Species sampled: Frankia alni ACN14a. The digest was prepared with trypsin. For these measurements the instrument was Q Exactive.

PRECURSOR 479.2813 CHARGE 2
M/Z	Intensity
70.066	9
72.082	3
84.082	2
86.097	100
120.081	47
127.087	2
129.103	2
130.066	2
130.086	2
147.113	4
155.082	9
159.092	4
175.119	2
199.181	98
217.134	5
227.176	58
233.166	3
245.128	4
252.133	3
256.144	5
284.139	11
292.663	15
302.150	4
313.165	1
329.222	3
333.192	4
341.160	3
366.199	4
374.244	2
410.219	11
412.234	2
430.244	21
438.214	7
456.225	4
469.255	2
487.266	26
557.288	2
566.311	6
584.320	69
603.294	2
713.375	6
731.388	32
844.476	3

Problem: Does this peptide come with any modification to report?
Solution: None to report.

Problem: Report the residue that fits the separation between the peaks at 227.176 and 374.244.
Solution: Here the gap is 147.068, a match for phenylalanine (F) with its residue mass of 147.068.

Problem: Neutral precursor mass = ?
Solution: M = (m/z − 1.00728) × 2 = 956.548 Da.

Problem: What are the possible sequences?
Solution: LLFPGPWK [firm, 99%]

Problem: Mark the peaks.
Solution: {"70.066": "imm. P", "84.082": "imm. K-17", "86.097": "imm. L/I", "120.081": "imm. F", "127.087": "PG-28 internal", "129.103": "y1-18", "130.086": "y1-17", "147.113": "y1", "155.082": "PG internal", "159.092": "imm. W", "199.181": "a2", "217.134": "FP-28 internal", "227.176": "b2", "245.128": "FP internal", "252.133": "PGP internal", "256.144": "PW-28 internal", "284.139": "PW internal", "292.663": "y5(2+)", "302.150": "FPG internal", "333.192": "y2", "341.160": "GPW internal", "366.199": "y6(2+)", "374.244": "b3", "412.234": "y3-18", "430.244": "y3", "438.214": "PGPW internal", "469.255": "y4-18", "487.266": "y4", "584.320": "y5", "731.388": "y6", "844.476": "y7"}

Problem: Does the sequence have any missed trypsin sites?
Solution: No.

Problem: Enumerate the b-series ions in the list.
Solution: b2 and b3.

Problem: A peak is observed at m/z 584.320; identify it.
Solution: m/z: 584.320 | Ion: y5 | Description: the last 5 residues (PGPWK), charge 1+

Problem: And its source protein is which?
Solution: Pyruvate carboxylase (FRAAL0680, Q0RSV0), residues 1005 to 1012.